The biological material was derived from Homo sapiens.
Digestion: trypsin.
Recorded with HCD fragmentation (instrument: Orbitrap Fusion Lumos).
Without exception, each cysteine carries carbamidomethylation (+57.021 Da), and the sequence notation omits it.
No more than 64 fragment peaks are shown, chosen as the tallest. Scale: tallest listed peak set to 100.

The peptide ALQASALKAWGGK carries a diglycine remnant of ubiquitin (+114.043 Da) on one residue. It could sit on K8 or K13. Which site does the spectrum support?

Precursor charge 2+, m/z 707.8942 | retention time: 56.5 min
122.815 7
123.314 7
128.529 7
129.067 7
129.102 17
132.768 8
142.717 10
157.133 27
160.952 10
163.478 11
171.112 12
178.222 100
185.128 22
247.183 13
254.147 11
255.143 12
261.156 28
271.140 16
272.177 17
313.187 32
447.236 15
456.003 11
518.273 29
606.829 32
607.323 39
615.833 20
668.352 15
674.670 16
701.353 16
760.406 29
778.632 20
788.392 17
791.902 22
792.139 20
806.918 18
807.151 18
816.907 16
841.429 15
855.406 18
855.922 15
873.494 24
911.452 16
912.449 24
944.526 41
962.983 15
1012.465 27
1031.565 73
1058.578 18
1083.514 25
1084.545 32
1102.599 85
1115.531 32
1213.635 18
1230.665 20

It is K8, and not K13, that fits y4 at 447.236 and y5 at 518.273. ALQASALK(gg)AWGGK, with K8 as the site.

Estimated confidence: 99%
Fragment matches: y10 at 1102.60; y9 at 1031.57; y8 at 944.53; y11-17^2 at 607.32; y11-18^2 at 606.83; b3 at 313.19; y5 at 518.27; y6 at 760.41; y3 at 261.16; a2 at 157.13; y7 at 873.49; b2 at 185.13; y11^2 at 615.83; y11 at 1230.67; y11-17 at 1213.64; y1-18 at 129.10; y4 at 447.24